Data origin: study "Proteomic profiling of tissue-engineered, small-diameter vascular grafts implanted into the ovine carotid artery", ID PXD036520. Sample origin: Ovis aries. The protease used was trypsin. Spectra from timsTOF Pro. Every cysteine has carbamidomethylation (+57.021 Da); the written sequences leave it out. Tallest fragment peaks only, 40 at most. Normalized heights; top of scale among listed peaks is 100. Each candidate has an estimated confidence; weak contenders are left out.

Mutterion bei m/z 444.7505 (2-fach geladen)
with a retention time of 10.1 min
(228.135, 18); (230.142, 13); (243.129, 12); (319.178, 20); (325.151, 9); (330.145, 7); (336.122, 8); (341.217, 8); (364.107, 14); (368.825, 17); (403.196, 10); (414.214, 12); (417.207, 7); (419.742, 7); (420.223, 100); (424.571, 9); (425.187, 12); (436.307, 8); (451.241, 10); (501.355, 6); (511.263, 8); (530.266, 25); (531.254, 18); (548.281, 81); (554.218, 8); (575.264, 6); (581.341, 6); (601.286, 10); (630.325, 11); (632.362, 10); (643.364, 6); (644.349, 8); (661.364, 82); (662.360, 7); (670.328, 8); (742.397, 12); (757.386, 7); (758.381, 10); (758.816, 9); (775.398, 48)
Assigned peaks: 228.135 is b2, 319.178 is y3, 341.217 is b3, 403.196 is y4-NH3, 420.223 is y4, 530.266 is y5-H2O, 531.254 is y5-NH3, 548.281 is y5, 661.364 is y6, 758.381 is y7-NH3, 775.398 is y7
Candidate: LNLQTGSR
Probability: 0.99
Modifications: none; Elemental formula: C36H65N13O13; Calculated monoisotopic mass: 887.4825 Da; Precursor error: +4.5 ppm; Explained intensity: 61%; Bonds covered: 5 of 7; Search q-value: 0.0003; Order taken from the database: G6-R8